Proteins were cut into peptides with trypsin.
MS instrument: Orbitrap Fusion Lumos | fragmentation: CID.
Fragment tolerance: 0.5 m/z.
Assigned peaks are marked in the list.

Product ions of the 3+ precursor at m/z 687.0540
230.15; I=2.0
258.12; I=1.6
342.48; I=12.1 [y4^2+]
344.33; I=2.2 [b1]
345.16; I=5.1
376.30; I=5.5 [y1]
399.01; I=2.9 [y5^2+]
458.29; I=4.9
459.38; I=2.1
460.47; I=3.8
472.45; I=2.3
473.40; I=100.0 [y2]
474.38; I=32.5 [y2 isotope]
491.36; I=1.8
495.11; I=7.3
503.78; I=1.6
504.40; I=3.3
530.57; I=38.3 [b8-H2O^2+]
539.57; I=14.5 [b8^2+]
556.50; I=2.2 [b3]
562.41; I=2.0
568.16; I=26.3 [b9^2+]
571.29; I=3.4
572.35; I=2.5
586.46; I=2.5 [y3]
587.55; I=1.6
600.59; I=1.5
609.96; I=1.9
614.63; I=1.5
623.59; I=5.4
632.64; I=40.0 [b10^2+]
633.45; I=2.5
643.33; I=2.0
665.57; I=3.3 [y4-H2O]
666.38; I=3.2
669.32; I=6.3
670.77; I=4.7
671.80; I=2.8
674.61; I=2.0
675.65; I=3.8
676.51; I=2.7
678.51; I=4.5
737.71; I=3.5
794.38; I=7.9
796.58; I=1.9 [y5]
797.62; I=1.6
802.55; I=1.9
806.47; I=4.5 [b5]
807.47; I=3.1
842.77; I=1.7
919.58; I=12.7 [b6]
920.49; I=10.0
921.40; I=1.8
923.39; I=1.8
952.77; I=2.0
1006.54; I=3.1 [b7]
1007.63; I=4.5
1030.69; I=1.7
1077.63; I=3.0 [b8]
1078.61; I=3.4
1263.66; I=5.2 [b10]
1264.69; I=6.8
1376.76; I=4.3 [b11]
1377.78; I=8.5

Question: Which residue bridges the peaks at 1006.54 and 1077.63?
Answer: The gap amounts to 71.09; the matching residue is alanine (A) at residue mass 71.04.

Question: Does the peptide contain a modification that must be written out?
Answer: Yes, namely a TMT 6/10/11-plex tag on the N-terminus and a TMT 6/10/11-plex tag on K15.

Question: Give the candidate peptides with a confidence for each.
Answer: [TMT6plex]-NPDSYLSAGEIPLPK[TMT6plex] [0.99]